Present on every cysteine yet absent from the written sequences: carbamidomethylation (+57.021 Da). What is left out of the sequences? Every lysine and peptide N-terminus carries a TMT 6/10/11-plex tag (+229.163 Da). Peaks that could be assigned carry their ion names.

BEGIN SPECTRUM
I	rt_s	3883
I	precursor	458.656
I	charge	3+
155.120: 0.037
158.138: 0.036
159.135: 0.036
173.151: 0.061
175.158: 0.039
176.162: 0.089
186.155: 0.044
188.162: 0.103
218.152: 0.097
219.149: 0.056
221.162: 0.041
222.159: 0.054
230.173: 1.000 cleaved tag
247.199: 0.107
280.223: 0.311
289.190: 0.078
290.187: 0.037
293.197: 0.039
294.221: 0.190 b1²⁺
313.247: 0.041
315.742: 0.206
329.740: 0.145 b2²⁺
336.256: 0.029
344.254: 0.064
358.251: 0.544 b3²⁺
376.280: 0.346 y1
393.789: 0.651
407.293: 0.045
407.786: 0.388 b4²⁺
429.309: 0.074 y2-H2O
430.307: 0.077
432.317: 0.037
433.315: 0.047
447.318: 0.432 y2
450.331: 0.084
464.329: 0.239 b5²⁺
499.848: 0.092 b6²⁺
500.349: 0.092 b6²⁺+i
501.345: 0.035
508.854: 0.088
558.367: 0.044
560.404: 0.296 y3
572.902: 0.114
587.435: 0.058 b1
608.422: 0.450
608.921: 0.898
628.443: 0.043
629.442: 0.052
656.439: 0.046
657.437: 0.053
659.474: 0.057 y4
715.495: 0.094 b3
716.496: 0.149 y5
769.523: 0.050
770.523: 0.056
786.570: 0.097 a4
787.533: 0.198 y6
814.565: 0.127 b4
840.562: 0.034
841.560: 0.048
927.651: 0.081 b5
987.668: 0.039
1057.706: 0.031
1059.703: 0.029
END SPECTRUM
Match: KAGVLAK
Confidence: 99%
Also possible: n/a
Chemical formula: C55[13C]12H119N12[15N]3O14; Monoisotopic mass: 1372.9375 Da; Cleavages seen: 6 of 6; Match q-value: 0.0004; Protein match: Small ribosomal subunit protein bS16 (rpsP, B8FRL6); Protein's organism: Desulfitobacterium hafniense; Precursor neutral mass: 1372.946 Da; Order not shown by the fragments: none

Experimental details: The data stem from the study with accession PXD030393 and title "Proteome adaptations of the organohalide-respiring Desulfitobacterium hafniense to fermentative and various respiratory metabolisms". The sample is from Desulfitobacterium hafniense DCB-2. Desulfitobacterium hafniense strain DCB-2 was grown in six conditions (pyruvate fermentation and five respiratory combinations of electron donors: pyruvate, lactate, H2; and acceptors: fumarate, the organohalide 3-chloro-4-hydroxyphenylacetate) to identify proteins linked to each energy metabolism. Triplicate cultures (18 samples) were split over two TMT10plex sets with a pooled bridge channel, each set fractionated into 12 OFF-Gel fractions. Sample conditions: strain: DCB-2; material: cells; extract: OFF-Gel peptide fraction; fraction: 12. Proteins were digested with trypsin. Tandem mass spectra were obtained on Orbitrap Fusion Lumos by means of HCD fragmentation.